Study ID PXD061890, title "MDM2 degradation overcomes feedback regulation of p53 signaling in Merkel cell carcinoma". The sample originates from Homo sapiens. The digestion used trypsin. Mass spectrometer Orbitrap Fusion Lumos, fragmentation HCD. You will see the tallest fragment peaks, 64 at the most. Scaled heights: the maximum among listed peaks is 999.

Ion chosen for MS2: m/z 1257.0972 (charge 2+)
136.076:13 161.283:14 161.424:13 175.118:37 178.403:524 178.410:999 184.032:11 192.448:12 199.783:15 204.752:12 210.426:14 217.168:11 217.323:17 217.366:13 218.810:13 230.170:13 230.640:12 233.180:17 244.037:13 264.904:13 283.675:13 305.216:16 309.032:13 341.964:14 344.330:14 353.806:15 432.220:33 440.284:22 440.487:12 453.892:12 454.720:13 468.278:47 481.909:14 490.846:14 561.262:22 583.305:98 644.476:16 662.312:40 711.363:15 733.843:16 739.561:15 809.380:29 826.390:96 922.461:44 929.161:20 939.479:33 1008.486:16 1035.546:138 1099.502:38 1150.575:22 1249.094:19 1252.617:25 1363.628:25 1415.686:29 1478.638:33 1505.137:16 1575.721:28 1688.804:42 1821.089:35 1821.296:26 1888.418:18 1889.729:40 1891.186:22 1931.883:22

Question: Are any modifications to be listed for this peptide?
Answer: Affirmative: a TMTpro tag on the N-terminus and carbamidomethylation on C6.

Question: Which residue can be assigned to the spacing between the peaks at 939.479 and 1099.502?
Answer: Observed difference: 160.023. Matching residue: cysteine (C) with carbamidomethylation. Residue mass: 160.031.

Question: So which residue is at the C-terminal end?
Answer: Arginine, R.

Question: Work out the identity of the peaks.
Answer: y1 +R 175.118, y3 +QE 432.220, y4 +E 561.262, y5 +T 662.312, y6 +F 809.380, y7 +L 922.461, y8 +I 1035.546, y9 +D 1150.575, b1 +[TMTpro]-Y 468.278, b2 +D 583.305, b3 +Q 711.363, b4 +D 826.390, b5 +L 939.479, b6 +C[Carbamidomethyl] 1099.502, b9 +YTD 1478.638, a1 440.284, imm. Y 136.076, intact tag 305.216

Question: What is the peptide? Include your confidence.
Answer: [TMTpro]-YDQDLC[Carbamidomethyl]YTDILFTEQER
Match confidence: confident

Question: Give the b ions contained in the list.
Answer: b1, b2, b3, b4, b5, b6 and b9.